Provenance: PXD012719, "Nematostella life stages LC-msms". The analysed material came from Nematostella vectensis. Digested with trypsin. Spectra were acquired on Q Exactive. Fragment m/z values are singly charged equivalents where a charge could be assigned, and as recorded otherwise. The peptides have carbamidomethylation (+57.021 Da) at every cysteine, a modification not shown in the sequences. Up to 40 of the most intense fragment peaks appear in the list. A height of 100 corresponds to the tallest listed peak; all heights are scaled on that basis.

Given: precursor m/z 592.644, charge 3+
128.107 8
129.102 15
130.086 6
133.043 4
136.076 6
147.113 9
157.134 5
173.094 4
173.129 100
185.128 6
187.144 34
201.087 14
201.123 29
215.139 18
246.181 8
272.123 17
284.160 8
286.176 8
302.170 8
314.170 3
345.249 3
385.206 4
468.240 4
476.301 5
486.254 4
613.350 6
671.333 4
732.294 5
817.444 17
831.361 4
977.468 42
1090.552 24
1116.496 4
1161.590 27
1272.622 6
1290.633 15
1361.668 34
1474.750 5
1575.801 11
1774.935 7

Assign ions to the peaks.
y1 at 147.113; y2 at 246.181; y3 at 345.249; y3²⁺ at 173.129; y5 at 613.350; y7 at 817.444; y8 at 977.468; y9 at 1090.552; y10 at 1161.590; y11 at 1290.633; y12 at 1361.668; y13 at 1474.750; y14 at 1575.801; b2 at 201.123; b3 at 302.170; y1-H2O at 129.102; y1-NH3 at 130.086; y11-H2O at 1272.622; b3-H2O at 284.160; int(LA-CO) at 157.134; int(LA) at 185.128; int(TL-CO) at 187.144; int(AE) at 201.087; int(TL) at 215.139; int(AEA) at 272.123; int(TLA) at 286.176; int(LAE) at 314.170; int(LAEA) at 385.206; imm. C(cam) at 133.043

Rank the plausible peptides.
{"TVTLAEALCGFHMVVK": "99%"}

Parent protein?
Uncharacterized protein (NEMVEDRAFT_v1g118966, A7SHV1), residues 268 to 283.

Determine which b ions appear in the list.
b2 and b3.

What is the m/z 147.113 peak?
The peak at m/z 147.113 is assigned to y1, which represents the last residue (K), charge 1+.